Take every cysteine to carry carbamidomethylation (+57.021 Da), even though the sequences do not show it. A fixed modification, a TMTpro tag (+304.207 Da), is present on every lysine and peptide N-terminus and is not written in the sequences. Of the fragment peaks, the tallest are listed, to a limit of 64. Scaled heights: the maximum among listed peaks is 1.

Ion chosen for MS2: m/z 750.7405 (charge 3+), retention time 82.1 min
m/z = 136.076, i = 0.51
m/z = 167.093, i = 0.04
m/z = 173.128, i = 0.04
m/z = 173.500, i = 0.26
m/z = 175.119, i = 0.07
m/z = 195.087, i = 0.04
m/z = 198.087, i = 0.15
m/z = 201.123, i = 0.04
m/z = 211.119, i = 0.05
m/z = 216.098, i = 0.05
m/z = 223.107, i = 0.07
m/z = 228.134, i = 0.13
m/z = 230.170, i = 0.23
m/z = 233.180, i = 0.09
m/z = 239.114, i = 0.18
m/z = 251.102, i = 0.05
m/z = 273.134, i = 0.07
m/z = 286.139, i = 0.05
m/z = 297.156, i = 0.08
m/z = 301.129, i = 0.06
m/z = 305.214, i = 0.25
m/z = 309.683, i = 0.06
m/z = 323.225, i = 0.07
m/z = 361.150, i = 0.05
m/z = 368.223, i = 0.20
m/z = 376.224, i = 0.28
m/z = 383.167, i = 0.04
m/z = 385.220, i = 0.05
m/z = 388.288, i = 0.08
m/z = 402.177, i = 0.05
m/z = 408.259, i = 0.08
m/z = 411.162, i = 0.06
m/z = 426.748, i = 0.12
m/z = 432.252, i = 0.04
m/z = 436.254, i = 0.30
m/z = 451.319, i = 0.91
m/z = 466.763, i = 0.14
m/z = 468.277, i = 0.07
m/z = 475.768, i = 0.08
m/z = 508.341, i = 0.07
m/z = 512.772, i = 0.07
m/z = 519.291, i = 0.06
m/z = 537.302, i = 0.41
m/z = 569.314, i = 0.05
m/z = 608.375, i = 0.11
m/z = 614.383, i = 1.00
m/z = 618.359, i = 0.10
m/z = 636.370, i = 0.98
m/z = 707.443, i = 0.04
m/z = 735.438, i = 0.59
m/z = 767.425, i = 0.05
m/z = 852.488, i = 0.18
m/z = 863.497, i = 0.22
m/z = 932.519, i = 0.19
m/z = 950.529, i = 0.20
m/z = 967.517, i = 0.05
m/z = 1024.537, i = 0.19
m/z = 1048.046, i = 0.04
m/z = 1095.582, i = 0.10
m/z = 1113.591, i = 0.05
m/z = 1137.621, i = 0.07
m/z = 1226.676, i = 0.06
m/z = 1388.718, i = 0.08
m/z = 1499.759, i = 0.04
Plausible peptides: {"MTVVQSYLGDTHYK": 0.99}
Modified residues: only the fixed ones
Explained intensity: 81%
Bond coverage: 13 of 13
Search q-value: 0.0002
From protein: Plasma membrane calcium-transporting ATPase 3 (Atp2b3, Q64568)
Protein positions: 483-496
Species: Rattus norvegicus
Residues the ladder does not order: none
Peak labels:
m/z = 136.076, i = 0.51, id = Y immonium
m/z = 167.093, i = 0.04, id = unassigned
m/z = 173.128, i = 0.04, id = internal TV-CO
m/z = 173.500, i = 0.26, id = unassigned
m/z = 175.119, i = 0.07, id = unassigned
m/z = 195.087, i = 0.04, id = unassigned
m/z = 198.087, i = 0.15, id = internal QS-H2O
m/z = 201.123, i = 0.04, id = internal TV
m/z = 211.119, i = 0.05, id = internal TH-CO
m/z = 216.098, i = 0.05, id = internal QS
m/z = 223.107, i = 0.07, id = internal SY-CO
m/z = 228.134, i = 0.13, id = internal VQ
m/z = 230.170, i = 0.23, id = unassigned
m/z = 233.180, i = 0.09, id = unassigned
m/z = 239.114, i = 0.18, id = internal TH
m/z = 251.102, i = 0.05, id = internal SY
m/z = 273.134, i = 0.07, id = internal HY-CO
m/z = 286.139, i = 0.05, id = internal LGD
m/z = 297.156, i = 0.08, id = unassigned
m/z = 301.129, i = 0.06, id = internal HY
m/z = 305.214, i = 0.25, id = tag ion
m/z = 309.683, i = 0.06, id = unassigned
m/z = 323.225, i = 0.07, id = unassigned
m/z = 361.150, i = 0.05, id = unassigned
m/z = 368.223, i = 0.20, id = unassigned
m/z = 376.224, i = 0.28, id = y3++
m/z = 383.167, i = 0.04, id = unassigned
m/z = 385.220, i = 0.05, id = unassigned
m/z = 388.288, i = 0.08, id = unassigned
m/z = 402.177, i = 0.05, id = internal THY
m/z = 408.259, i = 0.08, id = a1+
m/z = 411.162, i = 0.06, id = internal GDTH
m/z = 426.748, i = 0.12, id = y4++
m/z = 432.252, i = 0.04, id = unassigned
m/z = 436.254, i = 0.30, id = b1+
m/z = 451.319, i = 0.91, id = y1+
m/z = 466.763, i = 0.14, id = unassigned
m/z = 468.277, i = 0.07, id = unassigned
m/z = 475.768, i = 0.08, id = unassigned
m/z = 508.341, i = 0.07, id = unassigned
m/z = 512.772, i = 0.07, id = y6++
m/z = 519.291, i = 0.06, id = b2-H2O+
m/z = 537.302, i = 0.41, id = b2+
m/z = 569.314, i = 0.05, id = y7++
m/z = 608.375, i = 0.11, id = a3+
m/z = 614.383, i = 1.00, id = y2+
m/z = 618.359, i = 0.10, id = b3-H2O+
m/z = 636.370, i = 0.98, id = b3+
m/z = 707.443, i = 0.04, id = a4+
m/z = 735.438, i = 0.59, id = b4+
m/z = 767.425, i = 0.05, id = unassigned
m/z = 852.488, i = 0.18, id = y4+
m/z = 863.497, i = 0.22, id = b5+
m/z = 932.519, i = 0.19, id = b6-H2O+
m/z = 950.529, i = 0.20, id = b6+
m/z = 967.517, i = 0.05, id = y5+
m/z = 1024.537, i = 0.19, id = y6+
m/z = 1048.046, i = 0.04, id = unassigned
m/z = 1095.582, i = 0.10, id = b7-H2O+
m/z = 1113.591, i = 0.05, id = b7+
m/z = 1137.621, i = 0.07, id = y7+
m/z = 1226.676, i = 0.06, id = b8+
m/z = 1388.718, i = 0.08, id = unassigned
m/z = 1499.759, i = 0.04, id = b11+

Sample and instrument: The material is from Rattus norvegicus. Sample conditions: material: whole brain. Cleavage enzyme: trypsin. Spectra from Orbitrap Fusion, fragmentation method HCD.